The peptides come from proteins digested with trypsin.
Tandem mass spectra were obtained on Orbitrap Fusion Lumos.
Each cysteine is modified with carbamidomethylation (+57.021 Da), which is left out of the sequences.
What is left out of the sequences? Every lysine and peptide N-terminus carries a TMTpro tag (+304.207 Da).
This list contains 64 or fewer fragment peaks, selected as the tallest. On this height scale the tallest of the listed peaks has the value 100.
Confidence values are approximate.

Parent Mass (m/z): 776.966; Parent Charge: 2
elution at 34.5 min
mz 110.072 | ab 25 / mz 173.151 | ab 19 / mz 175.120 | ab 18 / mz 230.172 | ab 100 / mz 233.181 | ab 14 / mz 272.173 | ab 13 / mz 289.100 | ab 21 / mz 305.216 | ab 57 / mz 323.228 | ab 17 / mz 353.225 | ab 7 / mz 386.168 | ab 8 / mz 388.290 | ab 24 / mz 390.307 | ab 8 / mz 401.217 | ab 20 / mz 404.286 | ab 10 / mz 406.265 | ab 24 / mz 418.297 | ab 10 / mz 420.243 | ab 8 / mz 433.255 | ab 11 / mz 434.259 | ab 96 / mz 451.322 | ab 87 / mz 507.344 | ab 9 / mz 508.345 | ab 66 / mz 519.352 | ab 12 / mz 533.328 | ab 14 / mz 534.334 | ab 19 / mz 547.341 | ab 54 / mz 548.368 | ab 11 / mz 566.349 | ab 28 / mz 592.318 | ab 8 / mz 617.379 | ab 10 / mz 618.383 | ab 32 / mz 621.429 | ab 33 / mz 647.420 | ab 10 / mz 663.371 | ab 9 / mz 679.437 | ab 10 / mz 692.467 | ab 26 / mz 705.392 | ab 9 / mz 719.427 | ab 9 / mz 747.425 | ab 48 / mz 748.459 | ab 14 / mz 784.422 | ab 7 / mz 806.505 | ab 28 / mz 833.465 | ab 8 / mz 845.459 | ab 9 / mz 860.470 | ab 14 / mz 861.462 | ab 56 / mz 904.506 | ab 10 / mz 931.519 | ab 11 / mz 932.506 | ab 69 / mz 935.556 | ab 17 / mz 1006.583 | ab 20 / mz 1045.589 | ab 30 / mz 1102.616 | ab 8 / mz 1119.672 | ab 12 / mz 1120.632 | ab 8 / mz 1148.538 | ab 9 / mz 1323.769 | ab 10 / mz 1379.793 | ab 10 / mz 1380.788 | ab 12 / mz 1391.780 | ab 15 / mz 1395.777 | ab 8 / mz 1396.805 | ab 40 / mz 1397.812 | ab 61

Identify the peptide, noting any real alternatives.
EIAENALGK
Confidence in the match: 0.99

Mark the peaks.
305.216 (intact tag), 386.168 (int AENA), 406.265 (a1), 434.259 (b1), 451.322 (y1), 508.345 (y2), 519.352 (a2), 547.341 (b2), 618.383 (b3), 621.429 (y3), 692.467 (y4), 719.427 (a4), 747.425 (b4), 806.505 (y5), 861.462 (b5), 904.506 (a6), 932.506 (b6), 935.556 (y6), 1006.583 (y7), 1045.589 (b7), 1102.616 (b8), 1119.672 (y8)

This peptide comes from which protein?
Heterogeneous nuclear ribonucleoprotein H3 (Hnrnph3, D3Z3N4), residues 68 to 76.